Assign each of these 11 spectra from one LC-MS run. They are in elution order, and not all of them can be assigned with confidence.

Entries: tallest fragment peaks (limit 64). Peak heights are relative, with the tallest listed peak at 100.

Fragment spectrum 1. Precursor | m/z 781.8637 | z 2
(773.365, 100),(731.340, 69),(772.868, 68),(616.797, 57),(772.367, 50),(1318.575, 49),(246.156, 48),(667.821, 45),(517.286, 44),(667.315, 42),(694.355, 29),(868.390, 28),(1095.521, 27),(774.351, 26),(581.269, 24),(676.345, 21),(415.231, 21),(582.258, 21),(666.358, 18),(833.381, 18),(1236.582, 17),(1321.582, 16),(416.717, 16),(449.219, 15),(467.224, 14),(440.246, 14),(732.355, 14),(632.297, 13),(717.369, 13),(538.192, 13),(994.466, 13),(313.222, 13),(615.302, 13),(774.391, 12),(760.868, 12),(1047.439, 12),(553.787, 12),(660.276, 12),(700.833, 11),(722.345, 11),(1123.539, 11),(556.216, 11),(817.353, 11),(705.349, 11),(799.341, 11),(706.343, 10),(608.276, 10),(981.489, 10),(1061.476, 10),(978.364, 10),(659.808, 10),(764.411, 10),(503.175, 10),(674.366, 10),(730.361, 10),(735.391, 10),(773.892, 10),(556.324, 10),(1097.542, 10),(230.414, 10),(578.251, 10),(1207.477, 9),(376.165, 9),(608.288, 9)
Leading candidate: EVTHNIHYETYR at M+1
Estimated confidence: low, 40%
What each peak is: b4-H2O = 449.219 | b4 = 467.224 | b5 = 581.269 | y9-NH3++ = 608.276 | y9++ = 616.797 | a6 = 666.358 | y10++ = 667.315 | y10++ isotope = 667.821 | b6-H2O = 676.345 | b6 = 694.355 | y5 = 731.340 | p-H2O++ = 772.367 | p-NH3++ = 772.868 | p-NH3++ isotope = 773.365 | y6 = 868.390 | y7 = 981.489 | b8 = 994.466 | y8 = 1095.521

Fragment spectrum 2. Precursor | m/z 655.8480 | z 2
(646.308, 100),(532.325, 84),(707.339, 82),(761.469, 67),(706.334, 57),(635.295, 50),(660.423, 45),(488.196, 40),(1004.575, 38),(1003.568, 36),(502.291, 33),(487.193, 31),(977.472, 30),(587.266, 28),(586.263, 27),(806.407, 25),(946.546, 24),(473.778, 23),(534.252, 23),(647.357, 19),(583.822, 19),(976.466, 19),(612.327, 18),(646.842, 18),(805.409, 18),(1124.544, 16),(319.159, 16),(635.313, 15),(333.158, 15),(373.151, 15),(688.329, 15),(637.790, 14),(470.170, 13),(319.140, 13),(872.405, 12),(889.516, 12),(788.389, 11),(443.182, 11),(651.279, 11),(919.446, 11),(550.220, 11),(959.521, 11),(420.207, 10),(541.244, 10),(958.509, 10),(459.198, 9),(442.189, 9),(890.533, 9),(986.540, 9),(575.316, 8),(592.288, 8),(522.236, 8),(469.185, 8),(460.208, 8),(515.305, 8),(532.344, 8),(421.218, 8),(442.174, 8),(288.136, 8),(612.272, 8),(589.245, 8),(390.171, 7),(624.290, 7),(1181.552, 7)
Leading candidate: SGYGGQTKPIFR
Estimated confidence: very high, 99%
Chemical formula: C59H91N17O17 | Calculated mass: 1309.6779 Da | Explained intensity: 34%
What each peak is: y8++ = 473.778 | y9++ = 502.291 | y4-NH3 = 515.305 | y4 = 532.325 | b6 = 550.220 | y10-NH3++ = 575.316 | y10++ = 583.822 | y11++ = 612.327 | p-H2O++ = 646.842 | b7 = 651.279 | y5 = 660.423 | y6 = 761.469 | y7 = 889.516 | y8 = 946.546 | y9-NH3 = 986.540 | y9 = 1003.568 | y9 isotope = 1004.575

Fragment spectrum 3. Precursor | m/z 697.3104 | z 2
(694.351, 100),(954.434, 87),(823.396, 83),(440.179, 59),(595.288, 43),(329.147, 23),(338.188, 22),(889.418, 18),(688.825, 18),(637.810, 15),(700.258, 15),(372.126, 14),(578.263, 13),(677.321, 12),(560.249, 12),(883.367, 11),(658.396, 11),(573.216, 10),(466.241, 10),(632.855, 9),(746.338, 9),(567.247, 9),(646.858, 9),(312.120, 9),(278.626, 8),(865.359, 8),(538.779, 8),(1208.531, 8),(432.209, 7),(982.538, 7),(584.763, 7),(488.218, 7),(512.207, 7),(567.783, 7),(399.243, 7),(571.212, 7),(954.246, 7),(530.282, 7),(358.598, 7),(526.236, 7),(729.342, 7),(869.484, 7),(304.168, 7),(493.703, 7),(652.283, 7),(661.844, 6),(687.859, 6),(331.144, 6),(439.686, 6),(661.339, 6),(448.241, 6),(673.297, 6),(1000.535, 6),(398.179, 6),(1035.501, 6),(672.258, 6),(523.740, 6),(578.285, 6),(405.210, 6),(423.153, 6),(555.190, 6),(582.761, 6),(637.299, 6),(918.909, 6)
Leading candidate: [Glu->pyro-Glu]-EEAQMEVEQYR
Estimated confidence: moderate, 75%
What each peak is: b3 = 312.120 | EAQ internal = 329.147 | AQM internal = 331.144 | y2 = 338.188 | b4-NH3 = 423.153 | b4 = 440.179 | y3 = 466.241 | QMEV internal = 488.218 | b5 = 571.212 | y4-NH3 = 578.263 | y4 = 595.288 | y5-NH3 = 677.321 | y5 = 694.351 | b6 = 700.258 | y6 = 823.396 | y7 = 954.434

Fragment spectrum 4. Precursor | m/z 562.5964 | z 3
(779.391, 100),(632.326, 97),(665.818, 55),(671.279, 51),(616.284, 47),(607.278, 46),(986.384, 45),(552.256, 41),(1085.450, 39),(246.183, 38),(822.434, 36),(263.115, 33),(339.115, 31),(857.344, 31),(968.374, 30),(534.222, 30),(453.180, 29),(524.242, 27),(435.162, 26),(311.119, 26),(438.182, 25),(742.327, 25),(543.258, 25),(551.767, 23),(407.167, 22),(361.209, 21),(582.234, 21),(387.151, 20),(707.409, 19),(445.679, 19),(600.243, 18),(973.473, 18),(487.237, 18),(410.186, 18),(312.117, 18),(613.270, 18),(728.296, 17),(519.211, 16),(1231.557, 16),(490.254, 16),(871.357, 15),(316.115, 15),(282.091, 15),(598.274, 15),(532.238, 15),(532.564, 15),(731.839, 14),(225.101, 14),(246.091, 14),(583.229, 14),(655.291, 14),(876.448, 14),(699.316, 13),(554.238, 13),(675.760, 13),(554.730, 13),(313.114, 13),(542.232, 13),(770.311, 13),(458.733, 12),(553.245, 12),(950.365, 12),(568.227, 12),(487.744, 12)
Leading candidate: none found

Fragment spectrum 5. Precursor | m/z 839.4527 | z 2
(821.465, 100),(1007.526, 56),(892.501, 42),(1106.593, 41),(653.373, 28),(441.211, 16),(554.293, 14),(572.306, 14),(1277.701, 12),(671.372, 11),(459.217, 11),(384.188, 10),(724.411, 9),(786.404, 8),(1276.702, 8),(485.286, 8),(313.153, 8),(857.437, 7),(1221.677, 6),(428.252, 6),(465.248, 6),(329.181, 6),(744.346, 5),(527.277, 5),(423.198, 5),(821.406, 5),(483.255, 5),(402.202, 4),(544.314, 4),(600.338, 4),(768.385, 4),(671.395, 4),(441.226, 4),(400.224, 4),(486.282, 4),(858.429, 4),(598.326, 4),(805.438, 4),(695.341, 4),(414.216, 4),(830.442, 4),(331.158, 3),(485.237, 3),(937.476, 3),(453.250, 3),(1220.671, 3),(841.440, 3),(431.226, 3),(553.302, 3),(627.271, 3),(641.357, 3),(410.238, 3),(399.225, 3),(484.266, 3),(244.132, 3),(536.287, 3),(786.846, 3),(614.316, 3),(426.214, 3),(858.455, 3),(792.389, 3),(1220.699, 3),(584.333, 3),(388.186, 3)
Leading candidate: TAASAGLVDAPAPAPAAAR
Estimated confidence: very high, 99%
Chemical formula: C72H120N22O24 | Calculated mass: 1676.8846 Da | Explained intensity: 76%
What each peak is: b3 = 244.132 | b4-H2O = 313.153 | SAGL internal = 329.181 | b4 = 331.158 | b5-H2O = 384.188 | LVDA internal = 399.225 | b5 = 402.202 | a6 = 431.226 | b6-H2O = 441.211 | b6 = 459.217 | y5 = 485.286 | a7 = 544.314 | b7-H2O = 554.293 | b7 = 572.306 | y7 = 653.373 | b8 = 671.372 | y8 = 724.411 | b9-H2O = 768.385 | b9 = 786.404 | y9 = 821.465 | p-H2O++ = 830.442 | b10 = 857.437 | y10 = 892.501 | y11 = 1007.526 | y12 = 1106.593 | y14 = 1276.702 | y14 isotope = 1277.701

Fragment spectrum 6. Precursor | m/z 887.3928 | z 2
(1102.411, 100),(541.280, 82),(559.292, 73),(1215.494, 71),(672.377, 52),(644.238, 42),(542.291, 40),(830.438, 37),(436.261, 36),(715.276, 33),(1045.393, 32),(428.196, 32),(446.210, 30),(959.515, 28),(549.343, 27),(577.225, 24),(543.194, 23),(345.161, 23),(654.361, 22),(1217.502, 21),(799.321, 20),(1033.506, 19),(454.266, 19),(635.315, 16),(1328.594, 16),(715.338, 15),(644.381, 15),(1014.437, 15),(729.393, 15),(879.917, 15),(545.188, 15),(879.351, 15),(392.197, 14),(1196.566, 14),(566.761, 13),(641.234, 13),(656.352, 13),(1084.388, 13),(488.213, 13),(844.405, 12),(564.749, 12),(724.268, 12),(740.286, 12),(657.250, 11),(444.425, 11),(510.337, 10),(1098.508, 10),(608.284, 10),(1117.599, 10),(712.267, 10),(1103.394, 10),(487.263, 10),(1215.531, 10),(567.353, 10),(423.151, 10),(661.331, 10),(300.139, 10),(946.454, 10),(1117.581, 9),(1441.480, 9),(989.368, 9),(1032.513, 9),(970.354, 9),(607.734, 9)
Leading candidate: GC[Propionamide]ITIIGGGDTATC[Trioxidation]C[Propionamide]AK
Estimated confidence: high, 90%
Chemical formula: C69H120N20O28S3 | Calculated mass: 1772.7743 Da | Explained intensity: 51%
What each peak is: b3 = 345.161 | y3 = 392.197 | b4-H2O = 428.196 | b4 = 446.210 | b5-H2O = 541.280 | y4 = 543.194 | b5 = 559.292 | y5 = 644.238 | a6 = 644.381 | b6-H2O = 654.361 | b6 = 672.377 | y6 = 715.276 | b7 = 729.393 | y9-H2O = 970.354 | y10 = 1045.393 | y11-H2O = 1084.388 | y11 = 1102.411 | y12 = 1215.494 | y13 = 1328.594

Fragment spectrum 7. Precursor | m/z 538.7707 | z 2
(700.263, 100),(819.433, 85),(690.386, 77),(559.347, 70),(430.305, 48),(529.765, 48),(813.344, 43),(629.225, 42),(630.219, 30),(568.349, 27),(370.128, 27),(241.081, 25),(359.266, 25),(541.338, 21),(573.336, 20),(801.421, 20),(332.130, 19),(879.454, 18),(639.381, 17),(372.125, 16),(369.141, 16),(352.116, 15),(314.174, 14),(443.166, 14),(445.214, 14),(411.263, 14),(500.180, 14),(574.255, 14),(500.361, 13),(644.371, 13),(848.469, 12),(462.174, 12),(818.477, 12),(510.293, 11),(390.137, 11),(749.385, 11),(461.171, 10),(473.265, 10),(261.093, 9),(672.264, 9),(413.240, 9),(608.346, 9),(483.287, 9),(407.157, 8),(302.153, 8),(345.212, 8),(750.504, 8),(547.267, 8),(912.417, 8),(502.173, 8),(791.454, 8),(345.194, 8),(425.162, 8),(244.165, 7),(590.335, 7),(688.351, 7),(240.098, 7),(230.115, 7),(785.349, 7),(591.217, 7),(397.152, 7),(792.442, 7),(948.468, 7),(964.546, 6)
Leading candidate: QEEMEALVK
Estimated confidence: very high, 99%
Chemical formula: C45H77N11O17S | Calculated mass: 1075.5220 Da | Explained intensity: 68%
What each peak is: a2 = 230.115 | b2-H2O = 240.098 | b2-NH3 = 241.081 | EM internal = 261.093 | EAL internal = 314.174 | MEA internal = 332.130 | y3 = 359.266 | b3-H2O = 369.141 | b3-NH3 = 370.128 | EEM-H2O internal = 372.125 | EEM internal = 390.137 | EALV internal = 413.240 | y4 = 430.305 | MEAL internal = 445.214 | EMEA internal = 461.171 | b4-H2O = 500.180 | p-H2O++ = 529.765 | y5-H2O = 541.338 | y5 = 559.347 | b5-H2O = 629.225 | b5-NH3 = 630.219 | y6 = 690.386 | b6-H2O = 700.263 | y7-H2O = 801.421 | b7-H2O = 813.344 | y7 = 819.433 | b8-H2O = 912.417 | y8 = 948.468

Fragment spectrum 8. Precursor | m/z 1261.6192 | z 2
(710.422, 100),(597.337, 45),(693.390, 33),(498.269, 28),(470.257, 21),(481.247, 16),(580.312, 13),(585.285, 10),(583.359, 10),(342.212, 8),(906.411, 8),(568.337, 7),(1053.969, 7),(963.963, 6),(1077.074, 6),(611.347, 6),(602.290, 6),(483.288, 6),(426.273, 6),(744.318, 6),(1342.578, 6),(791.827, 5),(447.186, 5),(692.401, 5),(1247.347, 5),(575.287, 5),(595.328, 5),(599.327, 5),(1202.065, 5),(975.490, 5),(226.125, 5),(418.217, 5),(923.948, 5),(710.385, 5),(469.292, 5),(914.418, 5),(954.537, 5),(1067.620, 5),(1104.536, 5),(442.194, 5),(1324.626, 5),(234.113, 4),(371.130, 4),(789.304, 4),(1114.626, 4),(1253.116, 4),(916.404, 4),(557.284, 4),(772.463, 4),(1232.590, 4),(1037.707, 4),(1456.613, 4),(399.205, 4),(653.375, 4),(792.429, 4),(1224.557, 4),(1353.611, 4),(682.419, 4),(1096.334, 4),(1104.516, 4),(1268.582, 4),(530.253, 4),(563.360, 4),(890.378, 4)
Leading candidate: GNVQVVIPFLTESYSSSQDPPEK at M+1
Estimated confidence: moderate, 80%
What each peak is: b4 = 399.205 | VQVV internal = 426.273 | y4 = 470.257 | b5-NH3 = 481.247 | b5 = 498.269 | b6-NH3 = 580.312 | y5 = 585.285 | b6 = 597.337 | a7 = 682.419 | b7-H2O = 692.401 | b7-NH3 = 693.390 | b7 = 710.422 | y16++ = 906.411 | b9 = 954.537 | b10 = 1067.620 | y11 = 1224.557

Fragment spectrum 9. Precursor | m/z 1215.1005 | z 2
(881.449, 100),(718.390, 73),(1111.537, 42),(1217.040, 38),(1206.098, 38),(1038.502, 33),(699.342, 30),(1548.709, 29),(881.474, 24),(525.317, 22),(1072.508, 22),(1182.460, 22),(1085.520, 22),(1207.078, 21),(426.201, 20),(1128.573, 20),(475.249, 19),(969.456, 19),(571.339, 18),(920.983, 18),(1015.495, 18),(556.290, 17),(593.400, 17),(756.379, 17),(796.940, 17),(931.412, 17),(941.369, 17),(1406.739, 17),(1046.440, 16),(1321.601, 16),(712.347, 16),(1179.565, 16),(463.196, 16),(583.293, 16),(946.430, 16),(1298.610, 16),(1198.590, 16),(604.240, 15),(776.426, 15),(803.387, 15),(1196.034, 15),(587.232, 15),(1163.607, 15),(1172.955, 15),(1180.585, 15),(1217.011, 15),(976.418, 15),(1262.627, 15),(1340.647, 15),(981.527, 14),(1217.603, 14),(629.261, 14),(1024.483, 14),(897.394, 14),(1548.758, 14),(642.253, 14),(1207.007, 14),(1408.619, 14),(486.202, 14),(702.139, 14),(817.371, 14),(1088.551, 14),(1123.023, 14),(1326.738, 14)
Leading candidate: GNLASGGAAGATSLC[Propionamide]FVYPLDFAR
Estimated confidence: low, 50%
What each peak is: b5-NH3 = 426.201 | b9 = 699.342 | y6 = 718.390 | b10 = 756.379 | y7 = 881.449 | b13 = 1015.495 | b14-NH3 = 1111.537 | b14 = 1128.573 | p-H2O++ = 1206.098 | b17 = 1548.758

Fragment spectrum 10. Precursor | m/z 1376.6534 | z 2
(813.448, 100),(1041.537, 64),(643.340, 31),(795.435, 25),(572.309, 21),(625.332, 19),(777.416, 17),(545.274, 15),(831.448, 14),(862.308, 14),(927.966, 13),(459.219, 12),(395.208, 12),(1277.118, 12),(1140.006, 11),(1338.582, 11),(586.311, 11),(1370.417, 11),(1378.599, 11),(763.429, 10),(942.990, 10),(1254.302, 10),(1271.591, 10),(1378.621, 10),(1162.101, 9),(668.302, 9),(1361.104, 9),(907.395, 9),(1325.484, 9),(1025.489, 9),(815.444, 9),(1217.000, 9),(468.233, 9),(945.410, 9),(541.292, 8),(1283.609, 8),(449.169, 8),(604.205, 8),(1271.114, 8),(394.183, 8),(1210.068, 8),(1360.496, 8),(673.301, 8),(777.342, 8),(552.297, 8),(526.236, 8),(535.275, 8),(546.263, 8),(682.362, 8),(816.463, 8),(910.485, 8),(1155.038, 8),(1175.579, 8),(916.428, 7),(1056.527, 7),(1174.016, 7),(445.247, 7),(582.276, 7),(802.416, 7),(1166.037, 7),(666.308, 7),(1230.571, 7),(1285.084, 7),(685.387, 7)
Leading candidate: VSTGVQAGIPMPC[Propionamide]FTTALSFYDGYR
Estimated confidence: high, 90%
Chemical formula: C124H186N30O37S2 | Calculated mass: 2751.3037 Da | Explained intensity: 40%
What each peak is: y3 = 395.208 | b6 = 572.309 | b7-H2O = 625.332 | b7 = 643.340 | y5 = 673.301 | b8-H2O = 682.362 | b9-H2O = 795.435 | b9 = 813.448 | y7 = 907.395 | b10 = 910.485 | b11 = 1041.537 | y20++ = 1155.038 | y23++ = 1283.609

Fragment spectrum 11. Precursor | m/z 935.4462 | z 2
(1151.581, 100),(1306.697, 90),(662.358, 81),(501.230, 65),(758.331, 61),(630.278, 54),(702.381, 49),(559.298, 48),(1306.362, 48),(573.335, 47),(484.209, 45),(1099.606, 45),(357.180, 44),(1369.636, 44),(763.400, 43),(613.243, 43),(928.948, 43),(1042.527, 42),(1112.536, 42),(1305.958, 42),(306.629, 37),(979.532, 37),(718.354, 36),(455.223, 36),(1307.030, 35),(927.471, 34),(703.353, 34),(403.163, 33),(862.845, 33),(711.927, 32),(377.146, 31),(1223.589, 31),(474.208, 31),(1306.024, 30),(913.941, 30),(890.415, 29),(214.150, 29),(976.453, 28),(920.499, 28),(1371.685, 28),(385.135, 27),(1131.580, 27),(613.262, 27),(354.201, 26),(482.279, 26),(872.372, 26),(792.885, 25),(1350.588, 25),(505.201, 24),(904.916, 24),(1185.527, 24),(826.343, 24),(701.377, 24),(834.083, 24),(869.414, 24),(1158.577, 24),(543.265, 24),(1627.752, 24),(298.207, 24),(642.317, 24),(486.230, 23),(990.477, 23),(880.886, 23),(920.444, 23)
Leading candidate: N[Deamidated]ATNVEQAFMTMAAEIK
Estimated confidence: low, 50%
Other contenders: NATN[Deamidated]VEQAFMTMAAEIK (very low, 15%)
The doubt is over which residue is modified.
What each peak is, taking the likeliest candidate: b4-NH3 = 385.135 | MAAE internal = 403.163 | b5-NH3 = 484.209 | b5 = 501.230 | b6-NH3 = 613.243 | b6 = 630.278 | y6 = 662.358 | b7 = 758.331 | y7 = 763.400 | y16-NH3++ = 869.414 | b9 = 976.453 | y10 = 1112.536 | y11-NH3 = 1223.589 | y12 = 1369.636

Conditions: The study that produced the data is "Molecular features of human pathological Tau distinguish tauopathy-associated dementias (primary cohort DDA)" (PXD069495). Sample: Homo sapiens. Conditions of this sample: material: cerebral cortex; clinical group: Alzheimer disease; extract: sarkosyl-insoluble fraction. enzyme=trypsin. Instrument of acquisition: timsTOF Pro.